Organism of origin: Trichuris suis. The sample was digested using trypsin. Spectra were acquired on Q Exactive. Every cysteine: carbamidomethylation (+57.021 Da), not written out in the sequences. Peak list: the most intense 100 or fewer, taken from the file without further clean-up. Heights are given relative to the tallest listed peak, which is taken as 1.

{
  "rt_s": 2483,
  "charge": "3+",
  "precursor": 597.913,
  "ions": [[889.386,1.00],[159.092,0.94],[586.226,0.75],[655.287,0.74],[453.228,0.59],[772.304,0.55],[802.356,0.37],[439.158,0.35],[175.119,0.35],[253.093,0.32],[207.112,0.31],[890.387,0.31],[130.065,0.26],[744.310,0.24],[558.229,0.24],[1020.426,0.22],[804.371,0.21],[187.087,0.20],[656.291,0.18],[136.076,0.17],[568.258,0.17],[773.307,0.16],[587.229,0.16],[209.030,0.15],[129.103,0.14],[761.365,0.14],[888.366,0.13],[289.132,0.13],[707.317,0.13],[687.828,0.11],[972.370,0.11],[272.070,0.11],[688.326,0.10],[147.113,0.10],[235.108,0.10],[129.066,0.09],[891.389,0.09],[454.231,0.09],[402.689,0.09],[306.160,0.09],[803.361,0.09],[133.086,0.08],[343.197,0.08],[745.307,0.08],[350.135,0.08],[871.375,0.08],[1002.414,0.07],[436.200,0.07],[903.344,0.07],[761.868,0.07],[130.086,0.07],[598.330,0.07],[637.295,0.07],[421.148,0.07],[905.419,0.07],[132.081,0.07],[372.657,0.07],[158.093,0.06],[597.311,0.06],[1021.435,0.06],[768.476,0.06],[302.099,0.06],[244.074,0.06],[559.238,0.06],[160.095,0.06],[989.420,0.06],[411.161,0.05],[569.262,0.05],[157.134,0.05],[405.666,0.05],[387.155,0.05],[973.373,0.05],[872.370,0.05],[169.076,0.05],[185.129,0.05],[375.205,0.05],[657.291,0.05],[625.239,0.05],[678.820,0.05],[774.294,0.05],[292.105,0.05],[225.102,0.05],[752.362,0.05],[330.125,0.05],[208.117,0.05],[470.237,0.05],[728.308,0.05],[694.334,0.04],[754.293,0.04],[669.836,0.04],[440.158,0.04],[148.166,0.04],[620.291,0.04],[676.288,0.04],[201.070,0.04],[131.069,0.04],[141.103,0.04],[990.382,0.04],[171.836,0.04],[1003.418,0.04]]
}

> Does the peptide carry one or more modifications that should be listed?
No modifications to list.

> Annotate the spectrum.
158.093 → y_1-NH3
159.092 → imm. W
160.095 → imm. W M+1
175.119 → y_1
207.112 → int(SF-CO)
208.117 → int(SF-CO) M+1
225.102 → a_2
235.108 → int(SF)
253.093 → b_2
289.132 → y_2-NH3
292.105 → b_3-H2O
302.099 → int(DGE)
306.160 → y_2
350.135 → int(FSD)
411.161 → a_4
421.148 → b_4-H2O
436.200 → y_3-NH3
439.158 → b_4
440.158 → b_4 M+1
453.228 → y_3
454.231 → y_3 M+1
558.229 → a_5
568.258 → y_4
569.262 → y_4 M+1
586.226 → b_5
587.229 → b_5 M+1
655.287 → y_5
656.291 → y_5 M+1
657.291 → y_5 M+2
744.310 → a_6
745.307 → a_6 M+1
754.293 → b_6-H2O
772.304 → b_6
773.307 → b_6 M+1
802.356 → y_6
803.361 → y_6 M+1
871.375 → y_7-H2O
889.386 → y_7
890.387 → y_7 M+1
891.389 → y_7 M+2
903.344 → b_7
972.370 → b_8-H2O
973.373 → b_8-H2O M+1
990.382 → b_8
1002.414 → y_8-H2O
1003.418 → y_8-H2O M+1
1020.426 → y_8
1021.435 → y_8 M+1

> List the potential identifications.
HDGEFWMSFSDFMR (99%)

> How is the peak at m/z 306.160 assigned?
m/z 306.160 is labelled y_2, which refers to the last 2 residues (MR), charge 1+.

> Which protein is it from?
Calpain catalytic domain-containing protein (M513_10306, A0A085LV26), residues 641 to 654.

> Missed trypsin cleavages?
No.